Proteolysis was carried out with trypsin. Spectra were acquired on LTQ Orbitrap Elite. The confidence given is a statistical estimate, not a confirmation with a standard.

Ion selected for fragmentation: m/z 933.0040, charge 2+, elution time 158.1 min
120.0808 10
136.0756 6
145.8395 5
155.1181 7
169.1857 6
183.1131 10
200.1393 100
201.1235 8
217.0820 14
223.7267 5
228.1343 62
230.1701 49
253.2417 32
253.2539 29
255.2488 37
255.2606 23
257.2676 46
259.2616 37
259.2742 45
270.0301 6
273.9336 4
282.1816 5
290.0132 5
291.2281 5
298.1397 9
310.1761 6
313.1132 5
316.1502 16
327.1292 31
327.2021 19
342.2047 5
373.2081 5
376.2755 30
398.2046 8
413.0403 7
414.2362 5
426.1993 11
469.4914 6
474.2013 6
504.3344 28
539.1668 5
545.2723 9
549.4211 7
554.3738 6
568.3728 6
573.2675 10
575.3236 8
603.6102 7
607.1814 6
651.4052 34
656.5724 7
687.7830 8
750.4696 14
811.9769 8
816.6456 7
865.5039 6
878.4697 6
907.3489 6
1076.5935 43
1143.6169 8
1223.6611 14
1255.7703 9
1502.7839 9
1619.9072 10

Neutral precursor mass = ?
The m/z less the proton mass (1.00728), all multiplied by 2, is 1863.993 Da.

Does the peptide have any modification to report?
Yes. Present: a TMT 6/10/11-plex tag on K14.

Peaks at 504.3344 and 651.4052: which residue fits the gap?
Gap 147.0708: phenylalanine (F), residue mass 147.0684.

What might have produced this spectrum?
NLVSEVFPNDVFQK[TMT6plex]
Chance of being right: 0.99

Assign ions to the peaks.
200.1393 a2+; 228.1343 b2+; 230.1701 intact tag; 1076.5935 y7+; 651.4052 y3+; 327.1292 internal PND; 376.2755 y1+; 504.3344 y2+; 327.2021 b3+; 316.1502 internal VSE; 750.4696 y4+; 1223.6611 y8+; 426.1993 internal PNDV; 120.0808 imm F; 573.2675 internal PNDVF; 298.1397 internal VSE-H2O; 310.1761 b3-NH3+; 474.2013 internal FPND; 865.5039 y5+; 414.2362 b4+